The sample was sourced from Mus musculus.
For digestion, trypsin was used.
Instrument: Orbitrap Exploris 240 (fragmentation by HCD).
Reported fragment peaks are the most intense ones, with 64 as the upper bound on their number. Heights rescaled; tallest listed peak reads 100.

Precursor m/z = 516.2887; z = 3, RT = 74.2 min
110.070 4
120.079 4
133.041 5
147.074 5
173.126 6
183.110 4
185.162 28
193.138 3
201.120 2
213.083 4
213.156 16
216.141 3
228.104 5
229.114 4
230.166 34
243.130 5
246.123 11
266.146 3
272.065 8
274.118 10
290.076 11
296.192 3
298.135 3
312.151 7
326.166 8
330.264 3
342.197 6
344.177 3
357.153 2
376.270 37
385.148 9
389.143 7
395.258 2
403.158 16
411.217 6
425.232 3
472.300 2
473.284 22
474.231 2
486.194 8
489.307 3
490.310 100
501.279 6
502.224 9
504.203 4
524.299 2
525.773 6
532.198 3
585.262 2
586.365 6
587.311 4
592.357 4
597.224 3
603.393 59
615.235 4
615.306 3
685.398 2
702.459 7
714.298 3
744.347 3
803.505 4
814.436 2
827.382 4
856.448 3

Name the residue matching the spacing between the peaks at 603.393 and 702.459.
Gap of 99.066 observed, consistent with residue mass 99.068 for valine (V).

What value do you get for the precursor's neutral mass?
Result 1545.844 Da; calc: (m/z − 1.00728) × 3.

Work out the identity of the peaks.
m/z 376.270: y1+ +K[TMT6plex]
m/z 490.310: y2+ +N
m/z 603.393: y3+ +L
m/z 702.459: y4+ +V
m/z 803.505: y5+ +T
m/z 213.156: b2+ +LV
m/z 342.197: b3+ +E
m/z 502.224: b4+ +C[Carbamidomethyl]
m/z 615.306: b5+ +L
m/z 744.347: b6+ +E
m/z 472.300: y2-H2O+
m/z 473.284: y2-NH3+
m/z 586.365: y3-NH3+
m/z 827.382: b7-H2O+
m/z 185.162: a2+
m/z 474.231: a4+
m/z 587.311: a5+
m/z 173.126: internal-TV-CO
m/z 183.110: internal-TV-H2O
m/z 201.120: internal-TV
m/z 229.114: internal-VE
m/z 243.130: internal-LE
m/z 246.123: internal-C[Carbamidomethyl]L-CO
m/z 272.065: internal-EC[Carbamidomethyl]-H2O
m/z 274.118: internal-C[Carbamidomethyl]L
m/z 290.076: internal-EC[Carbamidomethyl]
m/z 326.166: internal-LET-H2O
m/z 344.177: internal-LET
m/z 385.148: internal-EC[Carbamidomethyl]L-H2O
m/z 389.143: internal-VEC[Carbamidomethyl]
m/z 403.158: internal-EC[Carbamidomethyl]L
m/z 504.203: internal-C[Carbamidomethyl]LET
m/z 532.198: internal-EC[Carbamidomethyl]LE
m/z 133.041: immonium C(cam)
m/z 230.166: whole tag

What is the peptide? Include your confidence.
LVEC[Carbamidomethyl]LETVLNK[TMT6plex]
Est. probability: 99%

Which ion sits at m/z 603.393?
m/z 603.393: y3+, the last 3 residues (LNK), charge 1+.

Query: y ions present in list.
y1, y2, y3, y4 and y5.